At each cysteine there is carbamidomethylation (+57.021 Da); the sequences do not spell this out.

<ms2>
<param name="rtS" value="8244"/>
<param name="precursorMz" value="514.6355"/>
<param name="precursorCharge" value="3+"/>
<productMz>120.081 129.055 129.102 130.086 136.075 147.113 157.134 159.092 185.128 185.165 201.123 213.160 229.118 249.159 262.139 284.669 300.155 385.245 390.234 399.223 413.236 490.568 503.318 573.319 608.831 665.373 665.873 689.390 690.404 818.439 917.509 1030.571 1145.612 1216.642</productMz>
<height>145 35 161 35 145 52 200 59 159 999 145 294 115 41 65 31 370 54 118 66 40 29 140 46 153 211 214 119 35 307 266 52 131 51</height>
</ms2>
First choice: LVLADIVEWLKDK
Estimated probability: 99%
Runners-up: n/a
Formula: C73H120N16O20; Precursor mass error: -1.2 ppm; Explained intensity: 89%; Bonds covered: 10 of 12; Protein match: 6-phosphofructo-2-kinase domain-containing protein (NEMVEDRAFT_v1g234745, A7S156); Location: 88-100; Protein's organism: Nematostella vectensis; Precursor neutral mass: 1540.885 Da
Ions assigned:
mz,ion
129.102,y1-H2O+
130.086,y1-NH3+
147.113,y1+
157.134,int. LA-CO
159.092,immonium W
185.128,int. LA
185.165,a2+
201.123,int. DI-CO
213.160,b2+
229.118,int. DI
262.139,y2+
300.155,int. LAD
390.234,y3+
399.223,int. VLAD
413.236,int. LADI
503.318,y4+
573.319,y9++
608.831,y10++
665.373,y11++
665.873,y11++ isotope
689.390,y5+
818.439,y6+
917.509,y7+
1145.612,y9+
1216.642,y10+

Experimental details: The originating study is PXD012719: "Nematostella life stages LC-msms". The sample analysed here came from Nematostella vectensis. Proteins were subjected to digestion with trypsin. Acquisition details: instrument Q Exactive, fragmentation HCD.